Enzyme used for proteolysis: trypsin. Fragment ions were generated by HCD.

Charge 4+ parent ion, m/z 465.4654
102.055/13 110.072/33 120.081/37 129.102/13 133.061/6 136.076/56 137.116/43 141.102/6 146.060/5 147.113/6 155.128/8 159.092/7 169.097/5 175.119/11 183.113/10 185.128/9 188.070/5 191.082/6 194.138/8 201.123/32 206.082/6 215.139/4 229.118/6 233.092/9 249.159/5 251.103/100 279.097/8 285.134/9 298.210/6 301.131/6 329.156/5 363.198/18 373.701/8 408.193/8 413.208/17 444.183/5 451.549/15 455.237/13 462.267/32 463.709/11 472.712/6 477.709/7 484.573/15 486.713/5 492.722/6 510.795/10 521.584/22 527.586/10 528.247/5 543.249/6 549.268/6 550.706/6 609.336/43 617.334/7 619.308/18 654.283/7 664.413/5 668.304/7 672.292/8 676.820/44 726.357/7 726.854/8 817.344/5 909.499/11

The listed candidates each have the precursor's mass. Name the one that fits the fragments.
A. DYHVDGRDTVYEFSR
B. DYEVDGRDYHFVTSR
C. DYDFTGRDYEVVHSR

B, that is, DYEVDGRDYHFVTSR.

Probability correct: 99%
Fragment annotation: 175.119 -> y1; 363.198 -> y3; 462.267 -> y4; 609.336 -> y5; 373.701 -> y6++; 455.237 -> y7++; 619.308 -> y10++; 413.208 -> y10+++; 676.820 -> y11++; 451.549 -> y11+++; 726.357 -> y12++; 484.573 -> y12+++; 527.586 -> y13+++; 279.097 -> b2; 668.304 -> y11-NH3++; 817.344 -> b7-H2O; 251.103 -> a2; 183.113 -> internal VT-H2O; 201.123 -> internal VT; 229.118 -> internal EV; 285.134 -> internal HF; 301.131 -> internal YH; 329.156 -> internal DGR; 444.183 -> internal DGRD; 102.055 -> imm E; 110.072 -> imm H; 120.081 -> imm F; 136.076 -> imm Y; 726.854 -> y12++ isotope